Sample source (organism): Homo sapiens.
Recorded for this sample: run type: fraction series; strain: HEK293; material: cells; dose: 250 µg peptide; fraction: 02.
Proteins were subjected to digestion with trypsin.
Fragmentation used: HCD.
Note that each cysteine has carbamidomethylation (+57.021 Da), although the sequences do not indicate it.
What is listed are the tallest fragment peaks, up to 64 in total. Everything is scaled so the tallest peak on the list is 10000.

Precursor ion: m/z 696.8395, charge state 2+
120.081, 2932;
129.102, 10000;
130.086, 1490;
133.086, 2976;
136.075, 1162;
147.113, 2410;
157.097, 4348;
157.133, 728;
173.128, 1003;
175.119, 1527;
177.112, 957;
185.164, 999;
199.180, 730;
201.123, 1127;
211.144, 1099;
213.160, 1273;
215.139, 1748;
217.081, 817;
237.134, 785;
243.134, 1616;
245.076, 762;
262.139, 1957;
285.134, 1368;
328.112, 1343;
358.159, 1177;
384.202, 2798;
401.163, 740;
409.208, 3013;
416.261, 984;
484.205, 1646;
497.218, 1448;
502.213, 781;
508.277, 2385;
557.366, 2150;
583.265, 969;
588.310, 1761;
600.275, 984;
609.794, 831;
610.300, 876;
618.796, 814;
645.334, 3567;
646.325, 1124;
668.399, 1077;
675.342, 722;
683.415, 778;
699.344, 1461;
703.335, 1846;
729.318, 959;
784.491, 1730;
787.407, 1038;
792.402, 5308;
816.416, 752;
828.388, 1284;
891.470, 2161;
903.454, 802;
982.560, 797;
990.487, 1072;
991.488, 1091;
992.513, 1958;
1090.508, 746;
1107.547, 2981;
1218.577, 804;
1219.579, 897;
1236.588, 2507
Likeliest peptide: [Carbamyl]-IEDTVFHVFDK
Confidence: 99%
PTMs: carbamylation on the N-terminus
Calculated monoisotopic mass: 1391.6721 Da
Mass error: -5.5 ppm
Share of listed intensity explained: 61%
Protein match: Exosome complex exonuclease RRP44 (DIS3, Q9Y2L1)
Organism: Homo sapiens
Neutral mass: 1391.664 Da
Residues whose order the peaks leave open: none
Ion assignments:
120.081 → Imm-F
129.102 → a1
130.086 → y1-NH3
147.113 → y1
157.097 → b1
173.128 → int(TV-CO)
201.123 → int(TV)
217.081 → int(DT)
237.134 → int(HV)
245.076 → int(ED)
262.139 → y2
285.134 → int(FH)
384.202 → int(VFH)
401.163 → b3
409.208 → y3
484.205 → b4-H2O
502.213 → b4
508.277 → y4
583.265 → b5-H2O
609.794 → y10-H2O^2+
610.300 → y10-H2O^2+ isotope
618.796 → y10^2+
645.334 → y5
792.402 → y6
891.470 → y7
992.513 → y8
1090.508 → y9-NH3
1107.547 → y9
1218.577 → y10-H2O
1219.579 → y10-H2O isotope
1236.588 → y10